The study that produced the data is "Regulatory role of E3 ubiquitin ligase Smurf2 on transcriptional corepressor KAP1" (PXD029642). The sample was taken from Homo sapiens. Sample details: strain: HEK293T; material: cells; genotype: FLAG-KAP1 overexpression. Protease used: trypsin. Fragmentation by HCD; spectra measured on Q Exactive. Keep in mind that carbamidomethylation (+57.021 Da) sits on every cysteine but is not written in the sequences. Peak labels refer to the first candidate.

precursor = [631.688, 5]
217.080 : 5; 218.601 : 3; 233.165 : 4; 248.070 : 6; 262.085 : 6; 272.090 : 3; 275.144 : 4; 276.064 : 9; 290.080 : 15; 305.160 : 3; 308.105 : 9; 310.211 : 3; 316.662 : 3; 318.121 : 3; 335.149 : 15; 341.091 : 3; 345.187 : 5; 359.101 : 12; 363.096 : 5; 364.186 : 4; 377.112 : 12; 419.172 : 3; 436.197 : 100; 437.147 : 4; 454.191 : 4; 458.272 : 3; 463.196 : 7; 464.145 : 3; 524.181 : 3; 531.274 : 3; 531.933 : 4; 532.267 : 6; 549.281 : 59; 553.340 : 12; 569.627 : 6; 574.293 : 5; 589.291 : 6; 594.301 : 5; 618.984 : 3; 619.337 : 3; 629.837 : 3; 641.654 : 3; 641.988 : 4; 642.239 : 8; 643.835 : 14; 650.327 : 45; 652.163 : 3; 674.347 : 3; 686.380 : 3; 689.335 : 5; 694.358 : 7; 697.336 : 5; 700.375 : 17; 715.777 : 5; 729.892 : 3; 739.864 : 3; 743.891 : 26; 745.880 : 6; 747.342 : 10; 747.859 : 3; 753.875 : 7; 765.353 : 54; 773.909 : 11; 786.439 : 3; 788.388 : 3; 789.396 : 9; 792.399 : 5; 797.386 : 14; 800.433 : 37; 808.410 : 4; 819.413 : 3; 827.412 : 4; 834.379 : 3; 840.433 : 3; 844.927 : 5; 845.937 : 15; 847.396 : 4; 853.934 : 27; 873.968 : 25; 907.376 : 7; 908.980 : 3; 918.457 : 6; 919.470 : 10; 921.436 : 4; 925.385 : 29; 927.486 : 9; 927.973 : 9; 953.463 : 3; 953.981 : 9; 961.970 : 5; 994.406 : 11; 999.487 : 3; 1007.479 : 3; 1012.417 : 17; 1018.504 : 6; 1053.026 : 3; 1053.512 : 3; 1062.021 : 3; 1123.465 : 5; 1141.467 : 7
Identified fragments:
- 217.080: int ES
- 218.601: y3++
- 248.070: int SC
- 262.085: int TC
- 275.144: y4++
- 276.064: int CD
- 290.080: int CE
- 308.105: int FC
- 310.211: int PLV
- 316.662: y5-H2O++
- 318.121: y2-NH3
- 335.149: y2
- 359.101: int CES-H2O
- 363.096: int SCD
- 364.186: b3
- 377.112: int CES
- 419.172: y3-NH3
- 436.197: y3
- 437.147: int FCE
- 454.191: y7-H2O++
- 463.196: y7++
- 464.145: int SCDT
- 524.181: int FCES
- 531.274: y4-H2O
- 531.933: b13+++
- 532.267: b13+++ 13C
- 549.281: y4
- 569.627: b14+++
- 642.239: y10-H2O++
- 650.327: y5
- 715.777: y11-H2O++
- 747.342: y6-H2O
- 747.859: b12++
- 765.353: y6
- 788.388: b13-H2O++
- 844.927: b14-H2O++
- 853.934: b14++
- 907.376: y7-H2O
- 918.457: b15-H2O++
- 925.385: y7
- 994.406: y8-H2O
- 1007.479: b16++
- 1012.417: y8
- 1141.467: y9
Peptide call: TVYCNVHKH[+15.9949]EPLVLFCESCDTLTCR
Confidence: 30%
Other possibilities: TVYCNVH[+15.9949]KHEPLVLFCESCDTLTCR (confidence 30%); TVYCNVHKHEP[+15.9949]LVLFCESCDTLTCR (confidence 10%)
Too few site-determining ions to place the modification firmly.